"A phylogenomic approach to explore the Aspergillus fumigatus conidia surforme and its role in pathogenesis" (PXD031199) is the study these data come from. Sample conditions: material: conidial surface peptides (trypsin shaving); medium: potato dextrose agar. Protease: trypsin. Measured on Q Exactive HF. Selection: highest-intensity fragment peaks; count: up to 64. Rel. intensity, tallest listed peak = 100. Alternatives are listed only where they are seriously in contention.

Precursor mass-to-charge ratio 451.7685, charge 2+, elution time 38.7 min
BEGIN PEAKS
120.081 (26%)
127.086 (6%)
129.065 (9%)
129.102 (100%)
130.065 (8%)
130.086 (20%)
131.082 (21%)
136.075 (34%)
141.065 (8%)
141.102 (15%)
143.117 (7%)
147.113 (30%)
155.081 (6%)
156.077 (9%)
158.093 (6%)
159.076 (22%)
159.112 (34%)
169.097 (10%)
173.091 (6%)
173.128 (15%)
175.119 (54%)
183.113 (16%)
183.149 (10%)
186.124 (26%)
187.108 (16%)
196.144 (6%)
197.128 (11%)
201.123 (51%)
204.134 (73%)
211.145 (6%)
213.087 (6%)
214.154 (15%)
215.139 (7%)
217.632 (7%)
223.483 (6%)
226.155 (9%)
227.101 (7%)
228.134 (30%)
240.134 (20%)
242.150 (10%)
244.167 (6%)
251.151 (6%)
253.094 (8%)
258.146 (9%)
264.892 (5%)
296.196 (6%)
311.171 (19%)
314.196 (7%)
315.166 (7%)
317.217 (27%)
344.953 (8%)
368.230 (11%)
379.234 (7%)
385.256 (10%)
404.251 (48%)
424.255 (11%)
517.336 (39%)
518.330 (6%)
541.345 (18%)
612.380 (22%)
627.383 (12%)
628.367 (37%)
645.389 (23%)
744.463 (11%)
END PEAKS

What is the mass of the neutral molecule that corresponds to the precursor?
(m/z − 1.00728) × 2 = 901.522 Da.

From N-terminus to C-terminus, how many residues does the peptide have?
Length: 9 residues.

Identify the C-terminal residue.
K, lysine.

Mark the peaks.
ion	m/z
y1 +K	147.113
y2 +G	204.134
y3 +I	317.217
y4 +S	404.251
y5 +I	517.336
y6 +Q	645.389
y7 +V	744.463
b2 +AS	159.076
b3 +V	258.146
y1-18	129.102
y1-17	130.086
y2-18	186.124
y2-17	187.108
y6-18	627.383
y6-17	628.367
y6-18(2+)	314.196
b2-18	141.065
b3-18	240.134
a2	131.082
internal SVQ	315.166

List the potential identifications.
ASVQISIGK (confidence 0.99)

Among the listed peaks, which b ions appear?
b2 and b3.

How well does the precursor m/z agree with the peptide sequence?
The theoretical m/z is 451.7689, which gives an error of -0.9 ppm.